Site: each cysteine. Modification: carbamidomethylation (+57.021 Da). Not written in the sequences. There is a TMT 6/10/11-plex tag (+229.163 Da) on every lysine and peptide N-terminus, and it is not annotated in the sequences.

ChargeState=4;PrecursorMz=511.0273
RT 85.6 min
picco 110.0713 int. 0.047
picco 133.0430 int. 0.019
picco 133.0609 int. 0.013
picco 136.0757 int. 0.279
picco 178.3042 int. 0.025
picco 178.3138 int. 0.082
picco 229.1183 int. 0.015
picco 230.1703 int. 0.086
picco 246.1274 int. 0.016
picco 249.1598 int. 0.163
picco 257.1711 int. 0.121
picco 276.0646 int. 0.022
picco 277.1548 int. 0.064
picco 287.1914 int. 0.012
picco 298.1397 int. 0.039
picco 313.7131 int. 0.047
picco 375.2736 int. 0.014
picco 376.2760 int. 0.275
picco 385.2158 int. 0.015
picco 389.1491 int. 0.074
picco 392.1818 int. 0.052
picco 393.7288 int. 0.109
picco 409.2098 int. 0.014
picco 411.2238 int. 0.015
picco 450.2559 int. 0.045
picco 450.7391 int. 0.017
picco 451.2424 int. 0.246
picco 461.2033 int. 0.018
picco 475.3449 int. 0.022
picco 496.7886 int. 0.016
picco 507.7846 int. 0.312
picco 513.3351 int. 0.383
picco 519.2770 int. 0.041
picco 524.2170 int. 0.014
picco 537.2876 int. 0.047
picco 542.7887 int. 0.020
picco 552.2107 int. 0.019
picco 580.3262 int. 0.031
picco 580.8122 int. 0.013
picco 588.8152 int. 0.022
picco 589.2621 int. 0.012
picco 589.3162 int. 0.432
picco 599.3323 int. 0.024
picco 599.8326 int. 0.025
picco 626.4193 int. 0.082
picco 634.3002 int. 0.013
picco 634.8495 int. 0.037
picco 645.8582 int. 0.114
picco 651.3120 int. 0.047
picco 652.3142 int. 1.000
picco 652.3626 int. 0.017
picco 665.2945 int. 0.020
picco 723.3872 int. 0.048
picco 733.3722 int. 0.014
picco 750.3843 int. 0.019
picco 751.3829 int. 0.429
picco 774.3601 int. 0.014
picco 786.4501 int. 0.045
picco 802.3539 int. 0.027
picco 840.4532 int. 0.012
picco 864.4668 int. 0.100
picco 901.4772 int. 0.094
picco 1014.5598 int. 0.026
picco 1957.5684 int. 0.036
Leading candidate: GYSDVLYLDCLHK - 0.99
PTMs: only the fixed ones
Molecular formula: C87[13C]8H147N19[15N]2O26S
Theoretical neutral mass: 2040.0756 Da
Share of listed intensity explained: 88%
Cleavages seen: 12 of 12
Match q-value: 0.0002
Observed mass: 2040.080 Da
Order not shown by the fragments: none
Peak annotations:
110.07  H immonium
133.04  C(cam) immonium
136.08  Y immonium
229.12  int. LD
230.17  intact tag
249.16  int. LY-28
257.17  y2(2+)
276.06  int. DC
277.15  int. LY
287.19  b1
313.71  y3(2+)
376.28  y1
385.22  y4-17(2+)
389.15  int. LDC
392.18  int. YLD
393.73  y4(2+)
450.26  b2
451.24  y5(2+)
507.78  y6(2+)
513.34  y2
519.28  b3-18
537.29  b3
552.21  int. YLDC
589.32  y7(2+)
626.42  y3
634.30  b4-18
645.86  y8(2+)
652.31  b4
723.39  a5
733.37  b5-18
751.38  b5
786.45  y4
864.47  b6
901.48  y5
1014.56  y6

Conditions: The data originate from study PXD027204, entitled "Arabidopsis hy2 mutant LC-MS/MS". In terms of species, the sample is from Arabidopsis thaliana. Sample details: strain: Col-4; material: seedlings; genotype: wild type; medium: half-strength Murashige and Skoog, 1% sucrose, agar; fraction: 5. Proteins were subjected to digestion with trypsin. Spectra were acquired by HCD fragmentation; the instrument was Orbitrap Fusion Lumos.